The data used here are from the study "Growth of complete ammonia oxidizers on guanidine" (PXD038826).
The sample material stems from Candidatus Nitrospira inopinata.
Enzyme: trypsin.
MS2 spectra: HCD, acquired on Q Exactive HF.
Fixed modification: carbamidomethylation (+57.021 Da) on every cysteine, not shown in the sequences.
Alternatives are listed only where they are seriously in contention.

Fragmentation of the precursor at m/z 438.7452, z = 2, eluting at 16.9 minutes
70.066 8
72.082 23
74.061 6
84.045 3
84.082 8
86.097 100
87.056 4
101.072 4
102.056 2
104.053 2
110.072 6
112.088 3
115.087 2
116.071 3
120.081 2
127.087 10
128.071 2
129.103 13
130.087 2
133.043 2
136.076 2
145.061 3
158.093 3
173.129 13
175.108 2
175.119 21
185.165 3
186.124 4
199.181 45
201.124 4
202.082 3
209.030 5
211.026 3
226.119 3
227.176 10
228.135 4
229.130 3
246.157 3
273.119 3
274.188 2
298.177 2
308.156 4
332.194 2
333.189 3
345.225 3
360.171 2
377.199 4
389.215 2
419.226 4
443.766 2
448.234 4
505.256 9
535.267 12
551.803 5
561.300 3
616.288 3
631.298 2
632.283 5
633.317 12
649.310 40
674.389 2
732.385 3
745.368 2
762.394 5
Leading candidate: LLNSAMAR via the M+1 peak (0.90); TTLLDSAR (0.05)
More than one sequence is compatible with the scan.
Chemical formula: C36H66N12O11S
Matched intensity: 59%
Backbone bonds with an ion: 7 of 7
Precursor neutral mass: 875.476 Da (M+1 peak)
Residues whose order the peaks leave open: none
Matched peaks (first sequence): L/I immonium (86.097), a2+ (199.181), y6+ (649.310), y1+ (175.119), y5+ (535.267), b2+ (227.176), y7+ (762.394), y6-NH3+ (632.283), internal LN (228.135), y4+ (448.234), y3+ (377.199), N immonium (87.056), internal NSA (273.119), internal NS (202.082), y2+ (246.157), R-NH3 immonium (112.088), y2-NH3+ (229.130), y1-NH3+ (158.093), y6-H2O+ (631.298), y3-NH3+ (360.171), M immonium (104.053), y7-NH3+ (745.368)